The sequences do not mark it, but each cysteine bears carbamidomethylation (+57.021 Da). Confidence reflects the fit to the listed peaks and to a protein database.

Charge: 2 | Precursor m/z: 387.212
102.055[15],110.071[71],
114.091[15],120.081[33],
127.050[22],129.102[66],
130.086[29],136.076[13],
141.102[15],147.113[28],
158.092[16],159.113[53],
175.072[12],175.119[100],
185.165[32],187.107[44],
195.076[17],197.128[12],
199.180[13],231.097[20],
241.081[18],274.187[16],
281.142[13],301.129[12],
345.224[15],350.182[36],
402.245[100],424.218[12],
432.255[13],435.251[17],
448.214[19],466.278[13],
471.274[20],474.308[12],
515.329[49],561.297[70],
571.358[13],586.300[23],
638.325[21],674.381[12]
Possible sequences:
* EELGAVR (99%)
Modified residues: none | Elemental formula: C32H56N10O12 | Calculated mass: 772.4079 Da | Explained intensity: 31% | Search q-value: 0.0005 | From protein: GRIP1-associated protein 1 (GRIPAP1, Q4V328) | Position in protein: 449-455 | Species: Homo sapiens | Measured neutral mass: 772.409 Da
Fragment annotation: 175.119 -> y1; 402.245 -> y4; 515.329 -> y5; 231.097 -> a2; 241.081 -> b2-H2O; 158.092 -> y1-NH3; 274.187 -> y2; 345.224 -> y3; 102.055 -> a1

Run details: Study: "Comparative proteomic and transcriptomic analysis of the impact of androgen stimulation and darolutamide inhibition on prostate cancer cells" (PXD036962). The sample was sourced from Homo sapiens. Recorded for this sample: strain: VCaP; material: prostate cancer cell line. The digesting enzyme was trypsin. Recorded with HCD fragmentation (instrument: Q Exactive Plus).